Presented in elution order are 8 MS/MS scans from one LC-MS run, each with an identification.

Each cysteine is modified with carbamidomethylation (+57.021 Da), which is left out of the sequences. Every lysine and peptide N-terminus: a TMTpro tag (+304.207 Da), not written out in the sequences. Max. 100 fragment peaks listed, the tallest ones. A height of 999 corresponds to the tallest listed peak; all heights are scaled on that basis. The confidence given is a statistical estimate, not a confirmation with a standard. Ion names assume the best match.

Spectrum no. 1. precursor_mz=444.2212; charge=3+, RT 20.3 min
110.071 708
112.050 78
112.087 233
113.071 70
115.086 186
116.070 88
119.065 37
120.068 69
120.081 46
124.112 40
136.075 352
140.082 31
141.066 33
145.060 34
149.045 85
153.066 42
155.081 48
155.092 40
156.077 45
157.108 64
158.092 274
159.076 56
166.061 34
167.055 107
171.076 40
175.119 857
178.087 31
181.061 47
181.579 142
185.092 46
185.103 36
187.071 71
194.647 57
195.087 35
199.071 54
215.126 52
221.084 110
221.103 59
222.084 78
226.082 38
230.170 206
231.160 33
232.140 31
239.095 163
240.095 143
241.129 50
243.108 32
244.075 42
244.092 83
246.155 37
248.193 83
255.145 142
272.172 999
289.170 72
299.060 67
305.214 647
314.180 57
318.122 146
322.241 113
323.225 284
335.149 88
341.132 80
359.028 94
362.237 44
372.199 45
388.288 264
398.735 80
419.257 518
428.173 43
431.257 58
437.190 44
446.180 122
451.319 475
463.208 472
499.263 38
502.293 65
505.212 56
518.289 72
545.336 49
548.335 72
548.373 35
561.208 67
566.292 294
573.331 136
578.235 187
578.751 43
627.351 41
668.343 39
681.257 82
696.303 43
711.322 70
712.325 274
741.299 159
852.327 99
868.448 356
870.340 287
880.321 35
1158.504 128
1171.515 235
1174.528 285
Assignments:
* 175.119 = y(1)
* 305.214 = intact tag
* 463.208 = y(3)
* 868.448 = b(4)
* 136.075 = Imm-Y
* 870.340 = y(6)
* 158.092 = y(1)-NH3
* 112.087 = Imm-R-NH3
* 578.235 = y(4)
* 741.299 = y(5)
* 318.122 = y(2)-NH3
* 573.331 = b(2)-NH3
* 446.180 = y(3)-NH3
* 852.327 = y(6)-H2O
* 335.149 = y(2)
* 561.208 = y(4)-NH3
* 157.108 = y(1)-H2O
* 231.160 = b(1) 2+
Proposed peptides: {"REYDQCR": "99%"}

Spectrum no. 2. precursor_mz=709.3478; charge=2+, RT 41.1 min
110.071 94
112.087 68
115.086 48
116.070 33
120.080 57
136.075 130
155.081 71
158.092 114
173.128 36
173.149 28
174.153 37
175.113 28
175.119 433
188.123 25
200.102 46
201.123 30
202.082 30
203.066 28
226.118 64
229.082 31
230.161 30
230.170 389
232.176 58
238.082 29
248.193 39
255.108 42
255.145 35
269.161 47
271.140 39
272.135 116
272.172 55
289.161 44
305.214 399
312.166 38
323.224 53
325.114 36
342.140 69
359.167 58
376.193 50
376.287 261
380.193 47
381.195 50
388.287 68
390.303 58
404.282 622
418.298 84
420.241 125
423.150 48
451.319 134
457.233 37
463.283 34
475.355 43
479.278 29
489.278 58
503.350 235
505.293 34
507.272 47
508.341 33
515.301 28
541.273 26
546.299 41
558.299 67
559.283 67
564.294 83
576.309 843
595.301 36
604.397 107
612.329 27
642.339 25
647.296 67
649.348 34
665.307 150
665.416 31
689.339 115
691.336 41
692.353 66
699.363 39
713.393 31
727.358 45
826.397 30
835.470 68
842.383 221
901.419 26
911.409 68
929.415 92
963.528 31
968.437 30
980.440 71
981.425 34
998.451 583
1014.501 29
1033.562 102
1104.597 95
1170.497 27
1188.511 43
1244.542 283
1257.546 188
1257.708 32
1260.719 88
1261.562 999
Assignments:
* 576.309 = y(5)
* 998.451 = y(9)
* 175.119 = y(1)
* 305.214 = intact tag
* 842.383 = b(5)
* 136.075 = Imm-Y
* 420.241 = b(1)
* 272.135 = y(2)-NH3
* 158.092 = y(1)-NH3
* 929.415 = b(6)
* 564.294 = b(3)
* 980.440 = y(9)-H2O
* 112.087 = Imm-R-NH3
* 558.299 = y(5)-H2O
* 559.283 = y(5)-NH3
* 359.167 = y(3)-NH3
* 489.278 = y(4)
* 376.193 = y(3)
* 423.150 = int SGYD
* 507.272 = b(2)
* 727.358 = b(4)
* 289.161 = y(2)
* 691.336 = y(6)
* 699.363 = a(4)
* 981.425 = y(9)-NH3
* 479.278 = a(2)
* 901.419 = a(6)
Proposed peptides: {"DSGYDSLSNR": "99%"}

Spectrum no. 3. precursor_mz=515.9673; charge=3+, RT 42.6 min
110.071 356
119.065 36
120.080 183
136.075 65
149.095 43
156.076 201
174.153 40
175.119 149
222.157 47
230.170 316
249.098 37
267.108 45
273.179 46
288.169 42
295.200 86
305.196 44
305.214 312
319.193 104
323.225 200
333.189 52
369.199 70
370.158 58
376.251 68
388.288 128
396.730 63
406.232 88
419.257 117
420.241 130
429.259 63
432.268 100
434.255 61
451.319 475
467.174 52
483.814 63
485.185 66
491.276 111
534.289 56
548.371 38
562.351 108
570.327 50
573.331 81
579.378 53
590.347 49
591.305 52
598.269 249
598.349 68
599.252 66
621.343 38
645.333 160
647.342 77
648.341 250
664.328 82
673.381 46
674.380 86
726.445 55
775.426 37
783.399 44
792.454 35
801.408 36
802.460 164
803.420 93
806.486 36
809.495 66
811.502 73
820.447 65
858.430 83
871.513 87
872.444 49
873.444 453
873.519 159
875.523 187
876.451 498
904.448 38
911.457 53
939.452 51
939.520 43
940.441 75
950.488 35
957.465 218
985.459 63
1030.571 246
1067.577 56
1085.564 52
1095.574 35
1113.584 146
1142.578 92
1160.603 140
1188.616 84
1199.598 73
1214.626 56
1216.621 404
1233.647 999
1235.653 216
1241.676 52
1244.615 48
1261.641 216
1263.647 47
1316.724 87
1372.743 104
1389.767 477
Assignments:
* 451.319 = y(1)
* 305.214 = intact tag
* 120.080 = Imm-F
* 562.351 = y(2)-NH3
* 803.420 = b(4)-NH3
* 674.380 = b(3)-NH3
* 573.331 = b(2)-NH3
* 820.447 = b(4)
* 534.289 = y(6)-H2O 2+
* 1067.577 = y(6)-H2O
* 726.445 = y(3)
* 579.378 = y(2)
* 950.488 = b(5)-NH3
* 1095.574 = b(6)
* 792.454 = a(4)
Proposed peptides: {"RETEFQK": "90%"}

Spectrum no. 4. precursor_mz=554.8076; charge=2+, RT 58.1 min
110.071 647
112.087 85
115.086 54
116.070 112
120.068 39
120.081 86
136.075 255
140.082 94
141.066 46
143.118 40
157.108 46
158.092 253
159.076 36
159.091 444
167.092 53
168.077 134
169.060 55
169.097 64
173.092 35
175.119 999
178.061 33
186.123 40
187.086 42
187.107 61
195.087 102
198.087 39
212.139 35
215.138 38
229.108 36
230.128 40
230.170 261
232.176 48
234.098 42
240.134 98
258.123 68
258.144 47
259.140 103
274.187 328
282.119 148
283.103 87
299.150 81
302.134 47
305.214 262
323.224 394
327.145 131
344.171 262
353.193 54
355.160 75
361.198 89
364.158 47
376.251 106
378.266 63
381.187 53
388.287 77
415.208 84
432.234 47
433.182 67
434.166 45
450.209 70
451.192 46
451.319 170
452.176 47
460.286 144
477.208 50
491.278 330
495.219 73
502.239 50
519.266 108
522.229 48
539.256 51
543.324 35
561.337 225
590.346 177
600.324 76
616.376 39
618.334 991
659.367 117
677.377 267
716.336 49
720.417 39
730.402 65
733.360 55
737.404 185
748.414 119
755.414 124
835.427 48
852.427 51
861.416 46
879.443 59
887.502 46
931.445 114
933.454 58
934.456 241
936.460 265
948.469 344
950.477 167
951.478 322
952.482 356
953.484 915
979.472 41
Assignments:
* 175.119 = y(1)
* 618.334 = y(5)
* 159.091 = Imm-W
* 491.278 = b(2)
* 677.377 = b(4)
* 305.214 = intact tag
* 344.171 = y(2)-NH3
* 158.092 = y(1)-NH3
* 590.346 = b(3)
* 748.414 = b(5)
* 659.367 = b(4)-H2O
* 519.266 = y(4)
* 376.251 = b(1)
* 240.134 = int VSA-H2O
* 361.198 = y(2)
* 112.087 = Imm-R-NH3
* 415.208 = y(3)-NH3
* 600.324 = y(5)-H2O
* 730.402 = b(5)-H2O
* 733.360 = y(6)
* 502.239 = y(4)-NH3
* 716.336 = y(6)-NH3
* 302.134 = int DVS
* 432.234 = y(3)
* 258.144 = int VSA
* 157.108 = y(1)-H2O
* 720.417 = a(5)
Proposed peptides: {"ADVSAWR": "99%"}

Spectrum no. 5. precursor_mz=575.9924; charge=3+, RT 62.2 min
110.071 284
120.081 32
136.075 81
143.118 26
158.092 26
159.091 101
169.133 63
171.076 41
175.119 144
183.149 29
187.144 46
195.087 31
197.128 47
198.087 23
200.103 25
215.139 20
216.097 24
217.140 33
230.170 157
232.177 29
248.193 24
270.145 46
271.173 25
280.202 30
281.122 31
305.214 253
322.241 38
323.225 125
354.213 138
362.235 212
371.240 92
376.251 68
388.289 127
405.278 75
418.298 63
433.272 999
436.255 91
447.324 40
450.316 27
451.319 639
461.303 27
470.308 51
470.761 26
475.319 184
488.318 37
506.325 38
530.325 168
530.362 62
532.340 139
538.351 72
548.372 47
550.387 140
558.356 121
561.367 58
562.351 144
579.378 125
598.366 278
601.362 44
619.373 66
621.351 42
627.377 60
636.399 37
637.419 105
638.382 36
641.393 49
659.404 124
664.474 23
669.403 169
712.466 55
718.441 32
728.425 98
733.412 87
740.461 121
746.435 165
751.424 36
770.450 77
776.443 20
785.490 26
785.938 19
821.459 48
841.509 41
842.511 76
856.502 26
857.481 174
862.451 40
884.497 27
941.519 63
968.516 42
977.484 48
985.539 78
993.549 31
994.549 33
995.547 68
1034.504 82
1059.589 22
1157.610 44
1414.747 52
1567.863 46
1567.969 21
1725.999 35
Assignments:
* 451.319 = y(1)
* 305.214 = intact tag
* 362.235 = b(1)
* 475.319 = b(2)
* 562.351 = y(2)-NH3
* 532.340 = b(3)
* 579.378 = y(2)
* 733.412 = b(5)
* 1034.504 = b(8)
* 619.373 = b(4)
* 561.367 = y(2)-H2O
* 977.484 = b(7)
* 601.362 = b(4)-H2O
* 862.451 = b(6)
* 447.324 = a(2)
* 994.549 = y(6) 13C
* 993.549 = y(6)
Proposed peptides: {"GLGSNEDGLQK": "99%"}
Looks chimeric with: GPVTSHGFSVK, charge 3, m/z 575.34; its peaks: y(2) 550.387, b(3) 558.356, y(3) 637.419, b(4) 659.404, b(5) 746.435, y(5) 841.509

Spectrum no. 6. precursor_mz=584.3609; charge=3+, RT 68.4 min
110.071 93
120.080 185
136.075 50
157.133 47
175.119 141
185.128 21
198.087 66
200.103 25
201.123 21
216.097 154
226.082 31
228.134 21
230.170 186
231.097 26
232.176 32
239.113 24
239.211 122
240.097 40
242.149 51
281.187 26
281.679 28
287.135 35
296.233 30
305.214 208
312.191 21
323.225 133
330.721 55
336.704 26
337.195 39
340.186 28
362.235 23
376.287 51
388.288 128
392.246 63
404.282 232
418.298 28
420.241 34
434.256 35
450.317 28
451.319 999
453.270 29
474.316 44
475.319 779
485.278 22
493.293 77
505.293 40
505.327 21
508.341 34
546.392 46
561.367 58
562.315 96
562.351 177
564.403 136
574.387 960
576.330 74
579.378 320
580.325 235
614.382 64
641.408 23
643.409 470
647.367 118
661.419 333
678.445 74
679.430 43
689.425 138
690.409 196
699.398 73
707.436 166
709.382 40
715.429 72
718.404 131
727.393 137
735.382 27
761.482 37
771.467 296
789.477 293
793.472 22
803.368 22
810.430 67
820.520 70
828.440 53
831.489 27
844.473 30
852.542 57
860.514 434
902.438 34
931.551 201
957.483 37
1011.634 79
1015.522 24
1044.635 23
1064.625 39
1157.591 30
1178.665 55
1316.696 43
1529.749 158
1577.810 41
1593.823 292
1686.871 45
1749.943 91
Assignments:
* 451.319 = y(1)
* 574.387 = b(3)
* 475.319 = b(2)
* 643.409 = b(4)-H2O
* 860.514 = b(6)
* 661.419 = b(4)
* 579.378 = y(2)
* 771.467 = b(5)-H2O
* 789.477 = b(5)
* 404.282 = b(1)
* 305.214 = intact tag
* 931.551 = b(7)
* 690.409 = y(3)-NH3
* 562.351 = y(2)-NH3
* 707.436 = y(3)
* 216.097 = int SQ
* 689.425 = y(3)-H2O
* 820.520 = y(4)
* 198.087 = int SQ-H2O
* 561.367 = y(2)-H2O
* 376.287 = a(1)
* 242.149 = int LQ
* 157.133 = int AL-CO
* 546.392 = a(3)
* 761.482 = a(5)
* 287.135 = int SQA
* 281.679 = y(2)-NH3 2+
* 200.103 = int QA
* 1044.635 = b(8)
* 185.128 = int AL
Proposed peptides: {"VAVSQAALQQK": "99%"}
Looks chimeric with: EAAAALVEEETRR, charge 3, m/z 583.65; its peaks: y(1) 175.119, b(2) 505.293, b(3) 576.330, b(4) 647.367, b(5) 718.404, b(6) 831.489

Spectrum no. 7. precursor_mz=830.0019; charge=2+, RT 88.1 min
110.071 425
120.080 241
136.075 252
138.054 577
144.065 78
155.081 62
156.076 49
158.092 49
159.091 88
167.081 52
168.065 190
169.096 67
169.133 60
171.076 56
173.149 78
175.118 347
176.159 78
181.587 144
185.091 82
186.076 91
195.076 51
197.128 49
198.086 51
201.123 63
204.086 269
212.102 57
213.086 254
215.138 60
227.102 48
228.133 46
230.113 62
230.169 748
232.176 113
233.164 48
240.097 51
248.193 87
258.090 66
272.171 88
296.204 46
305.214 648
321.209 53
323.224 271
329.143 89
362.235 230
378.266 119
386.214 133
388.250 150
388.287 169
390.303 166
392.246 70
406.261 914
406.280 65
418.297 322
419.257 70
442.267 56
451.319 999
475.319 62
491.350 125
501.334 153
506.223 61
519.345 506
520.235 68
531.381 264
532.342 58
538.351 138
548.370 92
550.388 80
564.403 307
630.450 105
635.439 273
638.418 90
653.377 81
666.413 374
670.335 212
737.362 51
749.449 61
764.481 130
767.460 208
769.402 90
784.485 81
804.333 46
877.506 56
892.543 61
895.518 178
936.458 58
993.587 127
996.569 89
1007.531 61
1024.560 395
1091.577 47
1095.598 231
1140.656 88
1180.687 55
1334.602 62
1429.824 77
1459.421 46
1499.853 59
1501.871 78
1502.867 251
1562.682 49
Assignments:
* 451.319 = y(1)
* 406.261 = b(1)
* 305.214 = intact tag
* 519.345 = b(2)
* 1024.560 = b(6)
* 666.413 = b(3)
* 564.403 = y(2)
* 635.439 = y(3)
* 120.080 = Imm-F
* 1095.598 = b(7)
* 767.460 = b(4)
* 895.518 = b(5)
* 501.334 = b(2)-H2O
* 764.481 = y(4)
* 993.587 = y(6)
* 491.350 = a(2)
* 378.266 = a(1)
* 638.418 = a(3)
* 996.569 = a(6)
* 329.143 = int QEA
* 1140.656 = y(7)
* 749.449 = b(4)-H2O
* 892.543 = y(5)
* 506.223 = int FTQE
* 1007.531 = b(6)-NH3
* 877.506 = b(5)-H2O
Proposed peptides: {"TIFTQEALK": "99%"}

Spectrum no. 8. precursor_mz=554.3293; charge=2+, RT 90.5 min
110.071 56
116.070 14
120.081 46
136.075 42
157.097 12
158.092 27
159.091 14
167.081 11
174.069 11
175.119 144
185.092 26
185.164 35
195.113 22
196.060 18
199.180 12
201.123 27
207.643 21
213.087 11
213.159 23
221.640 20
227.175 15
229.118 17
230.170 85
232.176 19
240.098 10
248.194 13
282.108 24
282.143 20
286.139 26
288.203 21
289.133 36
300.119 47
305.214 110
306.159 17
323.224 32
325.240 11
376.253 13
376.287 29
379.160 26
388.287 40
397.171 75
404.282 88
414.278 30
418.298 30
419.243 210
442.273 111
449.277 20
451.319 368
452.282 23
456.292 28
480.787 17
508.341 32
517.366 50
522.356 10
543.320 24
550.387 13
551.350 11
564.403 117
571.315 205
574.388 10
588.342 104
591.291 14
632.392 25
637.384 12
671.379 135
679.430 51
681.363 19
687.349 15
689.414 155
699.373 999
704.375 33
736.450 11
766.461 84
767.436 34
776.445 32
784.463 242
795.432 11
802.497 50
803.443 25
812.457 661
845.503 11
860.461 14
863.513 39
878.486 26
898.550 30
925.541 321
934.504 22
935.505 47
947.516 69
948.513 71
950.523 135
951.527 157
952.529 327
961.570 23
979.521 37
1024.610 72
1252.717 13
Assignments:
* 419.243 = y(3)
* 689.414 = b(4)
* 175.119 = y(1)
* 305.214 = intact tag
* 404.282 = b(1)
* 517.366 = b(2)
* 802.497 = b(5)
* 289.133 = y(2)-NH3
* 704.375 = y(6)
* 376.287 = a(1)
* 158.092 = y(1)-NH3
* 306.159 = y(2)
* 687.349 = y(6)-NH3
* 591.291 = y(5)
* 574.388 = b(3)
Proposed peptides: {"VLGDLMR": "90%"}

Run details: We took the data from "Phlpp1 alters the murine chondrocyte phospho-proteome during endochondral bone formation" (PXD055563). Sample from Mus musculus. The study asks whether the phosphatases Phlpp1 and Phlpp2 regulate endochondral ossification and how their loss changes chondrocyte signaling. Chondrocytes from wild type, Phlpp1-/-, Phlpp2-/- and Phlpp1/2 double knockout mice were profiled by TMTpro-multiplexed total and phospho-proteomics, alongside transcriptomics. Sample details: material: chondrocytes; extract: total protein (unenriched); fraction: 01. The proteins underwent trypsin digestion. Spectrometer: Orbitrap Fusion Lumos.